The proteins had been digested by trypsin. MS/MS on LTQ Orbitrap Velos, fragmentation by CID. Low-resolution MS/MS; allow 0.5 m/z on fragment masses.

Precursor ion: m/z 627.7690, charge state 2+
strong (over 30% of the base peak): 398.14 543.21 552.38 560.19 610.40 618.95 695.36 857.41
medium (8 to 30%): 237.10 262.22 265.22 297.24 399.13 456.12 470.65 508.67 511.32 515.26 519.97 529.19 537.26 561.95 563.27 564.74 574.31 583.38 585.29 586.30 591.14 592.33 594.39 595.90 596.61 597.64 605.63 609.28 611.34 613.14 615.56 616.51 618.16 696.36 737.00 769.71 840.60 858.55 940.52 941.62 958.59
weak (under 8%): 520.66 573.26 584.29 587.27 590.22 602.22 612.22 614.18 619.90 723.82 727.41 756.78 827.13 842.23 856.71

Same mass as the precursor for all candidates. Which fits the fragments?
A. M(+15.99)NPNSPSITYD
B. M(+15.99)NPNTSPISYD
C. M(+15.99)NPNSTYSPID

Candidate A. Matched b and y ions by option: 8 for A, 5 for B and 4 for C.

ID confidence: 98%
Explained peaks:
262.22 b2
297.24 y2
398.14 y3
399.13 y3 iso1
456.12 b4-NH3
511.32 y4
543.21 b5-NH3
560.19 b5
618.95 parent-H2O++
695.36 y6
696.36 y6 iso1
727.41 b7-NH3
857.41 b8
858.55 b8 iso1
940.52 b9-H2O
958.59 b9